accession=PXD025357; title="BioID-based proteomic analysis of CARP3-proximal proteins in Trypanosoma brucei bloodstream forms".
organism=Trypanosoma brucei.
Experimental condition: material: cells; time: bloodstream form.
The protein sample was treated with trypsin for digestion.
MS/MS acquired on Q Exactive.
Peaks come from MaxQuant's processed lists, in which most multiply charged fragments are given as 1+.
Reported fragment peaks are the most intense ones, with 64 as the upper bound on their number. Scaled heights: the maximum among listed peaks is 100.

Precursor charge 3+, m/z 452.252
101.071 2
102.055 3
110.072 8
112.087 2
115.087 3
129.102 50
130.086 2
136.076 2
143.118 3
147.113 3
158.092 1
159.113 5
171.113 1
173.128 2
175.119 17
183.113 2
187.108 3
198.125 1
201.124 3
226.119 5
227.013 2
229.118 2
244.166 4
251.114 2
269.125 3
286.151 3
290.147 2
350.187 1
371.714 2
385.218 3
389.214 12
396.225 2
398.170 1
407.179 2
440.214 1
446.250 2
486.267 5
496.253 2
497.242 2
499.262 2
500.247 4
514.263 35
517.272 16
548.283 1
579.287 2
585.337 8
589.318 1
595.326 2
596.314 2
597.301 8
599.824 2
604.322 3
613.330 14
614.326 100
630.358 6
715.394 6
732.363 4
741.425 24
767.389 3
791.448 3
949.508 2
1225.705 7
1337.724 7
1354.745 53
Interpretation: ERVEVKPQVDR
Confidence in the match: confident, 99%
PTMs: none
Matched intensity: 71%
Backbone bonds with an ion: 10 of 10
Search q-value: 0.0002
Organism: Trypanosoma brucei
Peak annotations: 175.119 -> y1, 290.147 -> y2, 389.214 -> y3, 517.272 -> y4, 614.326 -> y5, 371.714 -> y6 2+, 1225.705 -> y10, 286.151 -> b2, 385.218 -> b3, 514.263 -> b4, 613.330 -> b5, 741.425 -> b6, 158.092 -> y1-NH3, 499.262 -> y4-H2O, 500.247 -> y4-NH3, 597.301 -> y5-NH3, 269.125 -> b2-NH3, 496.253 -> b4-H2O, 595.326 -> b5-H2O, 949.508 -> b8-NH3, 102.055 -> a1, 486.267 -> a4, 585.337 -> a5, 446.250 -> parent-H2O 3+, 1354.745 -> parent, 198.125 -> int(PQ-CO), 201.124 -> int(VE-CO), 226.119 -> int(PQ), 229.118 -> int(VE), 440.214 -> int(PQVD), 101.071 -> immonium Q, 112.087 -> immonium R-NH3